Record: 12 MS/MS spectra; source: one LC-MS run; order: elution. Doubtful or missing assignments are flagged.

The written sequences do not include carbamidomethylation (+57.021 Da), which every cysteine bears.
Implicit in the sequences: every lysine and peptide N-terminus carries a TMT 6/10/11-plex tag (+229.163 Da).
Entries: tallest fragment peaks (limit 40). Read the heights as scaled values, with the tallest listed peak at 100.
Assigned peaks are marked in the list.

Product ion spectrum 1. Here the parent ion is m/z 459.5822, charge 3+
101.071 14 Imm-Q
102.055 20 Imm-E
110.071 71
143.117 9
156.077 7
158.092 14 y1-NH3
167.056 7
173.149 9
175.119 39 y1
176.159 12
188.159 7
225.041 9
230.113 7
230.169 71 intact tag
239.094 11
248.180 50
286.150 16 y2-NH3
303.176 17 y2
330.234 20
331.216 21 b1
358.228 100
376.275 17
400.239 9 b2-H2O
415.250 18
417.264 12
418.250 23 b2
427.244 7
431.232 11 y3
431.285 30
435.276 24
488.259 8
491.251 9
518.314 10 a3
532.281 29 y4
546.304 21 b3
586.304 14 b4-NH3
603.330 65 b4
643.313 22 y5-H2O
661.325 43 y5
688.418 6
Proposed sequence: TSQGLETQQR
Probability correct: 99%
Modifications: only the fixed ones
Precursor mass error: -0.8 ppm
Neutral mass: 1375.725 Da

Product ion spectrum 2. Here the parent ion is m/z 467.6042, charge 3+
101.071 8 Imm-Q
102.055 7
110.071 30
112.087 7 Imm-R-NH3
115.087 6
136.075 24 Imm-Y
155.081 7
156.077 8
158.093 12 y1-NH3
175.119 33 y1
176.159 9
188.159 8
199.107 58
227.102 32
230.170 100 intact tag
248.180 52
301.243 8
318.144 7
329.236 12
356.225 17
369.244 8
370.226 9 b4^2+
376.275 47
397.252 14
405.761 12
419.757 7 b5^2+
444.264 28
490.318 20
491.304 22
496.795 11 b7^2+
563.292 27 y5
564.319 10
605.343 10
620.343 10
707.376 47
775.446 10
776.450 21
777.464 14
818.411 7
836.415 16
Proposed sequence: RPQQVPGYAR
Probability correct: 90%
Modifications: only the fixed ones
Precursor mass error: +1.5 ppm
From protein: Complement factor B (CFB, P81187)
Neutral mass: 1399.791 Da

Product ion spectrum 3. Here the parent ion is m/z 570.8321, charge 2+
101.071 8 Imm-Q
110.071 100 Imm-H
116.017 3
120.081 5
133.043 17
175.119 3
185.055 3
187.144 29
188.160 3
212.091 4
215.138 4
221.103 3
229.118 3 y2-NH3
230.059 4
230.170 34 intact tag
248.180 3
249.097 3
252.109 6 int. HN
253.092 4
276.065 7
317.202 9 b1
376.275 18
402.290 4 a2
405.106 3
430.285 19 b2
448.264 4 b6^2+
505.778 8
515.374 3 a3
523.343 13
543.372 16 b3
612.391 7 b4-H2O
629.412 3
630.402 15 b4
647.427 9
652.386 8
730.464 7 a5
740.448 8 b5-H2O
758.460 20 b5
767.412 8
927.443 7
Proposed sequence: SLISQHNI
Probability correct: 99%
Modifications: only the fixed ones
Precursor mass error: -0.5 ppm
From protein: Complement factor I (CFI, A0A3Q1MIF4)
Neutral mass: 1139.650 Da

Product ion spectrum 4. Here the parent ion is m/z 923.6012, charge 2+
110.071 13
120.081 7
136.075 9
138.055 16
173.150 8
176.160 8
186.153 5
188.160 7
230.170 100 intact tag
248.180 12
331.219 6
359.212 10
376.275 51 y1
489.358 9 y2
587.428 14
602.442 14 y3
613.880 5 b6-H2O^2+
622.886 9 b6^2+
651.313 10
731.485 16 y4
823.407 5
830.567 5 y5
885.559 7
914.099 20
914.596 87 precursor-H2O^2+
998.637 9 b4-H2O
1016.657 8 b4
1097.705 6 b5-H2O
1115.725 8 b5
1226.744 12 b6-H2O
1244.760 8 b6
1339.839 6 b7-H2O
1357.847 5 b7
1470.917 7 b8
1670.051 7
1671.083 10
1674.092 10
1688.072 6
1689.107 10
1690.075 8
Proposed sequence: LRKCVELLK
Probability correct: 98%
Modifications: only the fixed ones
Precursor mass error: +1.9 ppm
From protein: MGC143209 protein (OTULINL, A6QLS5)
Neutral mass: 1845.188 Da

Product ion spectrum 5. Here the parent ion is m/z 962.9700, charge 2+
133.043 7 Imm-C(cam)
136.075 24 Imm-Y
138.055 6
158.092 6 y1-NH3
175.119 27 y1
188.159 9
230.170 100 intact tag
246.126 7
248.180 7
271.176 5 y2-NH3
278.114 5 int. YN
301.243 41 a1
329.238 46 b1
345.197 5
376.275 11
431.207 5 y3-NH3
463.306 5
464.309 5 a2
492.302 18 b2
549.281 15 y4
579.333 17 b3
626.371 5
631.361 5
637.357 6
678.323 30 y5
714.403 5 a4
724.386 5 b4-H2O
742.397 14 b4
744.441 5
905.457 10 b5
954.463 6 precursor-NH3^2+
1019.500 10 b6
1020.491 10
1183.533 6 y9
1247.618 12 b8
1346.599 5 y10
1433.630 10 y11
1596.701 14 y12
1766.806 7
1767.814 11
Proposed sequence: VYSYYNLDETCIR
Probability correct: 99%
Modifications: only the fixed ones
Precursor mass error: +0.8 ppm
From protein: Complement C3 (C3, Q2UVX4)
Neutral mass: 1923.925 Da

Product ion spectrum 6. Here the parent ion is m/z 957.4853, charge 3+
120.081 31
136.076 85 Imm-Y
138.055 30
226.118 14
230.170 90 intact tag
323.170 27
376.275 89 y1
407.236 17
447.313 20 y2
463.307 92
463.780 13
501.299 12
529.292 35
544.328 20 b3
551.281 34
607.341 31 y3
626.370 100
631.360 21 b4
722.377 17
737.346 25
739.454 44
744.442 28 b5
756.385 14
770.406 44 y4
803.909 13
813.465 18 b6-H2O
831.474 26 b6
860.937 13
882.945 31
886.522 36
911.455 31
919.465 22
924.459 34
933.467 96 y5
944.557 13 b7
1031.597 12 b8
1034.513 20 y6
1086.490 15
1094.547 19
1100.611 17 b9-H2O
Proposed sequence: SQVSLSLSSVTTEDTATYYCAK as its M+1 isotope
Probability correct: 90%
Modifications: only the fixed ones
Neutral mass: 2869.434 Da (M+1 peak)
Looks chimeric with: NGQPESEDKYGTTPPQLDADSSYFLYSK, 4+, precursor 956.98. Ions: 463.307 [y2]; 529.292 [b3]; 626.370 [y3]; 739.454 [y4]; 886.522 [y5]; 1086.490 [b8]

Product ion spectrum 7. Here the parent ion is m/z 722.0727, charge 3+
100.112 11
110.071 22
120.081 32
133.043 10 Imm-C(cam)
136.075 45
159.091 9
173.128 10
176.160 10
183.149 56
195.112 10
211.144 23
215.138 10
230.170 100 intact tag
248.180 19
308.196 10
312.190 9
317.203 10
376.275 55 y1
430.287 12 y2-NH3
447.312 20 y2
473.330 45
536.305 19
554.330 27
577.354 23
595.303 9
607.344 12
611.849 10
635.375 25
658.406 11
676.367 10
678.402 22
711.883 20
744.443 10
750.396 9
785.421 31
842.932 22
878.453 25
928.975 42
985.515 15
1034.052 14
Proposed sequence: LVSLSAQNLVDCSTAK
Probability correct: 60%
Neutral mass: 2163.196 Da

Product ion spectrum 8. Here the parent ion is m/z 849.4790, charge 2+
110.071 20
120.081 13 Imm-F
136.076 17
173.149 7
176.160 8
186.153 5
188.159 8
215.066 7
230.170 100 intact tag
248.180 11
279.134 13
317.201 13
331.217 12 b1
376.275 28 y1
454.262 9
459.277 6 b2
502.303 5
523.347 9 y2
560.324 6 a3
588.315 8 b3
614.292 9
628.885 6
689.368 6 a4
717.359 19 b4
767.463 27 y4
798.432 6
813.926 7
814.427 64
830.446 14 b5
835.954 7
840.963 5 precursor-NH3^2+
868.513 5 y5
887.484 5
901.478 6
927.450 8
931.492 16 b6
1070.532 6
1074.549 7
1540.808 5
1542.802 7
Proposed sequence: TQEELTPFFK
Probability correct: 99%
Modifications: only the fixed ones
Precursor mass error: -0.4 ppm
From protein: Apolipoprotein A-II (APOA2, P81644)
Neutral mass: 1696.943 Da

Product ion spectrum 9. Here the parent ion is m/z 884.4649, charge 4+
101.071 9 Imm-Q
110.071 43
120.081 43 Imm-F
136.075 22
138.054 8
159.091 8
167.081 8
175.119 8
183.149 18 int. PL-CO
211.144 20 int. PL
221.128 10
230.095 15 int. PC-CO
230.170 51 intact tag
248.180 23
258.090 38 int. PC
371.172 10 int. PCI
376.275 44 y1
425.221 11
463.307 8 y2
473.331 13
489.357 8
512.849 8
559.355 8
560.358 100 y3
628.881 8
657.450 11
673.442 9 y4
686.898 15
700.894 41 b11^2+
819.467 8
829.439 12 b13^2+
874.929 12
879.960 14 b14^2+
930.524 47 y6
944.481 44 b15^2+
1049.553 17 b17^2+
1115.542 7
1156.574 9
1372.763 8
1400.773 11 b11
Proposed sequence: SILRPSQFGGQPCTEPLMTFQPCIPSK
Probability correct: 90%
Modifications: only the fixed ones
Precursor mass error: +1.9 ppm
From protein: Complement component C6 (C6, Q29RU4)
Neutral mass: 3533.830 Da

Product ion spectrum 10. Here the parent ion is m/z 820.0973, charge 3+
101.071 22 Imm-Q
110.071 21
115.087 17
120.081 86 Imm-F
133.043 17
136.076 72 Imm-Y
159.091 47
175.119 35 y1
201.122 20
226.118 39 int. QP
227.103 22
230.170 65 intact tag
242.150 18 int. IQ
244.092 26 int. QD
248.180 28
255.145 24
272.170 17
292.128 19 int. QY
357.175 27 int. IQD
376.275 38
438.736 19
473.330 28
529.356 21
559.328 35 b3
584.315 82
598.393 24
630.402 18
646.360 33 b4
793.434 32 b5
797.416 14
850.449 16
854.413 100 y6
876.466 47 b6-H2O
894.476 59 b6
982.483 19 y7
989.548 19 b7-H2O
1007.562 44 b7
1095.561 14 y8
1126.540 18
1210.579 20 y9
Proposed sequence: TLDSFTIIQDLQPQYQYR
Probability correct: 99%
Modifications: only the fixed ones
Precursor mass error: -1.7 ppm
From protein: Complement C1r subcomponent (C1R, A0A3Q1MGP1)
Neutral mass: 2457.270 Da

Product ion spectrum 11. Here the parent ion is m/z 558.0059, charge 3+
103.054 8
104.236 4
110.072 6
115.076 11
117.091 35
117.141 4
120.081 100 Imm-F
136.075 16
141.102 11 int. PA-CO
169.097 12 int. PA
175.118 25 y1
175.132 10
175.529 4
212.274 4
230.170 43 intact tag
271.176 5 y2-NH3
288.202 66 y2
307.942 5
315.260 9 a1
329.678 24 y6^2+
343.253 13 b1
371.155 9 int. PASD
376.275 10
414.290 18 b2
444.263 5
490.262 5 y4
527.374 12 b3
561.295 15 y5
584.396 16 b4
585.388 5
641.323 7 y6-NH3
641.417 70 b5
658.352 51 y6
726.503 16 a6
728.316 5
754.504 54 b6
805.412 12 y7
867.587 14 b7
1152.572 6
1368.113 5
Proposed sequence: IALGGLLFPASDLR
Probability correct: 99%
Modifications: only the fixed ones
Precursor mass error: +2.2 ppm
From protein: Sex hormone-binding globulin (SHBG, F6PWN7)
Neutral mass: 1670.996 Da

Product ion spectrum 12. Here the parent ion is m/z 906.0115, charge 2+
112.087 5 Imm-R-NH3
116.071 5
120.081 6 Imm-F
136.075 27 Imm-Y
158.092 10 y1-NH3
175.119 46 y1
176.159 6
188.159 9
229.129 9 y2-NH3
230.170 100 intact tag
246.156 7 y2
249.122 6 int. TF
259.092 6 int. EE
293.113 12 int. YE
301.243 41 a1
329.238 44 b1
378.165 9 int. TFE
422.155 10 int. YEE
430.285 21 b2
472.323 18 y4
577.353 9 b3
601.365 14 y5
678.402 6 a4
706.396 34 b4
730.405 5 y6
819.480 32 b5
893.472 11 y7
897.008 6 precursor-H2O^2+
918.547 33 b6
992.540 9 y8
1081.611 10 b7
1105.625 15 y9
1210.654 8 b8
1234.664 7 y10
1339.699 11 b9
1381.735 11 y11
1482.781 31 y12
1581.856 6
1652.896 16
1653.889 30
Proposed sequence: VTFELVYEELLAR
Probability correct: 99%
Modifications: only the fixed ones
Precursor mass error: +0.3 ppm
From protein: Inter-alpha-trypsin inhibitor heavy chain H4 (ITIH4, Q3T052)
Neutral mass: 1810.008 Da

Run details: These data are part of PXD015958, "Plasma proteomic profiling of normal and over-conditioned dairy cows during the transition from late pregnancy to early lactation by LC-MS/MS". Taxonomy: Bos taurus. Experimental condition: strain: Holstein; material: blood plasma. The digest was prepared with trypsin. The instrument in this experiment was Q Exactive Plus.